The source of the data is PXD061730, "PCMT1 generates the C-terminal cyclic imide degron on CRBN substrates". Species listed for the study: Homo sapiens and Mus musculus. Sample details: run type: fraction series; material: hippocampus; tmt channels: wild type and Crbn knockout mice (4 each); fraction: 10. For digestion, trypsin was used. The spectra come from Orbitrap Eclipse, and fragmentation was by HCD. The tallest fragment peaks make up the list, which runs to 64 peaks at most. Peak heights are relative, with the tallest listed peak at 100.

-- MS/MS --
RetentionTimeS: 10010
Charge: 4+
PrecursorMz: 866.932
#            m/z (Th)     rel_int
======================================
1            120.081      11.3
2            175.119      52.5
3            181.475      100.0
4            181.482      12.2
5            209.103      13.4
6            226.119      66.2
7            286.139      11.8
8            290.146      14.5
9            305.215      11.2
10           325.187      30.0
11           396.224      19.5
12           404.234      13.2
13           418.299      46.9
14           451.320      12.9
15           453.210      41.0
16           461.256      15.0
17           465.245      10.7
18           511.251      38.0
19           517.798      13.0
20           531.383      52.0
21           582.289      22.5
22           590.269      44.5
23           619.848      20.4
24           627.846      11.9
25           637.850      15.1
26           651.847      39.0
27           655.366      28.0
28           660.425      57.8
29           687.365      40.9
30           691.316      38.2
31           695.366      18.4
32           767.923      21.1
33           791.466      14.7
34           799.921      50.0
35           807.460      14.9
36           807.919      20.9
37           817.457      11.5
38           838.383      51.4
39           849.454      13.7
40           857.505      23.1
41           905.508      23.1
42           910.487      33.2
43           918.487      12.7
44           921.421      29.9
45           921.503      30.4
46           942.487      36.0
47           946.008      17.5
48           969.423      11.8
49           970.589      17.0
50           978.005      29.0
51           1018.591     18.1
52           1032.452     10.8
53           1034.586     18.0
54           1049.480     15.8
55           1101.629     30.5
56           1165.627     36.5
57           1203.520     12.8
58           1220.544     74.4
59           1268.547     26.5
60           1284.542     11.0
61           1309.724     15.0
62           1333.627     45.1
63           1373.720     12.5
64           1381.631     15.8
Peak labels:
  175.119 y1
  290.146 y2
  453.210 y3
  590.269 y4
  691.316 y5
  838.383 y6
  1284.542 y10
  418.299 b1
  531.383 b2
  660.425 b3
  807.460 b4
  921.503 b5
  1034.586 b6
  1165.627 b7
  651.847 b8(2+)
  1373.720 b9
  687.365 b9(2+)
  799.921 b11(2+)
  849.454 b12(2+)
  942.487 b14(2+)
  978.005 b15(2+)
  921.421 y7-CH4SO
  1049.480 y8-CH4SO
  1220.544 y10-CH4SO
  1333.627 y11-CH4SO
  857.505 b5-CH4SO
  970.589 b6-CH4SO
  1101.629 b7-CH4SO
  1309.724 b9-CH4SO
  209.103 HA internal
  226.119 PQ internal
  286.139 VAD internal
  325.187 PQV internal
  396.224 APQV internal
  511.251 PQVAD internal
  582.289 PQVADA internal
  120.081 immonium F
  305.215 cleaved tag
Top candidate: [TMTpro]-LLEM[Oxidation]NLMHAPQVADAILGNQM[Oxidation]FTHYDR
ID confidence: near certain, 99%
Molecular formula: C145[13C]7H239N39[15N]2O45S3
Monoisotopic mass: 3463.7011 Da
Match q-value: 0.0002
Measured neutral mass: 3463.699 Da
Residues whose order the peaks leave open: P10-Q11, A13-D14, G18-M21